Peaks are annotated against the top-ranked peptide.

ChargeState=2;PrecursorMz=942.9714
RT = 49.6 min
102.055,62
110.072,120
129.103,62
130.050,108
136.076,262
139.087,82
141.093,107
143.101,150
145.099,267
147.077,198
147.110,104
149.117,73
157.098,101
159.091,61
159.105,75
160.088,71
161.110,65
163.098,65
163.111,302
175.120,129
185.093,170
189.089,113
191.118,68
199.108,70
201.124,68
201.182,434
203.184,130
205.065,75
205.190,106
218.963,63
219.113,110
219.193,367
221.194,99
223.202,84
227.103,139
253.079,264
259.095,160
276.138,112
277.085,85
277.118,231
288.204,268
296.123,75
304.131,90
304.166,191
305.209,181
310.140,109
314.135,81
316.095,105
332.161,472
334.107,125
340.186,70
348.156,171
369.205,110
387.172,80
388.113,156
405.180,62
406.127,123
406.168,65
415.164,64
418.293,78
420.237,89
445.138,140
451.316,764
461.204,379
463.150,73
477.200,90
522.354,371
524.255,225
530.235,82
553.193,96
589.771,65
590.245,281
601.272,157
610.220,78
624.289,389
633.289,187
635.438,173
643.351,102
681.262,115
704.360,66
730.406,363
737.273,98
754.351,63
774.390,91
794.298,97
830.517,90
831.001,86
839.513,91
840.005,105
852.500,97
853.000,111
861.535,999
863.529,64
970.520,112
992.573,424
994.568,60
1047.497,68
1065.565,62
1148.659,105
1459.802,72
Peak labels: y1 +K(itraq8) = 451.32, y2 +A = 522.35, y3 +I = 635.44, y5 +PE = 861.54, y6 +M = 992.57, y8 +GV = 1148.66, b2 +(ac)-AA = 185.09, b3 +F = 332.16, b4 +E = 461.20, b5 +E = 590.25, b6 +M(ox) = 737.27, b7 +G = 794.30, y10-NH3++ = 704.36, a2 = 157.10, a3 = 304.17, internal-M(ox)GV = 304.13, internal-EM(ox)G-H2O = 316.10, internal-EM(ox)G = 334.11, internal-PEI = 340.19, internal-AFE = 348.16, internal-EEM(ox)-H2O = 388.11, internal-EEM(ox) = 406.13, internal-EEM(ox)G = 463.15, internal-AFEE = 477.20, internal-FEEM(ox) = 553.19, E immonium = 102.06
Top hit: (ac)-AAFEEM(ox)GVMPEIAK(itraq8)
P(correct): 0.99
Not ruled out: -
Modifications: acetylation on the N-terminus, oxidation on M6 and an iTRAQ 8-plex tag on K14; Elemental formula: C76[13C]7H133N18[15N]O26S2; Theoretical neutral mass: 1883.9316 Da; Backbone bonds with an ion: 11 of 13; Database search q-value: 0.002; Protein: ATP-dependent RNA helicase (C7M84_007041, A0A3R7M6N7); Residues: 2-15; Protein's organism: Penaeus vannamei; Measured neutral mass: 1883.928 Da; Order not shown by the fragments: A1-A2, P10-E11

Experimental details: The analysed material came from Penaeus vannamei. Sample details: material: hepatopancreas; treatment: white spot syndrome virus infection; time: 12 h post infection. The enzyme used for digestion was trypsin. Instrument for these spectra: Q Exactive HF.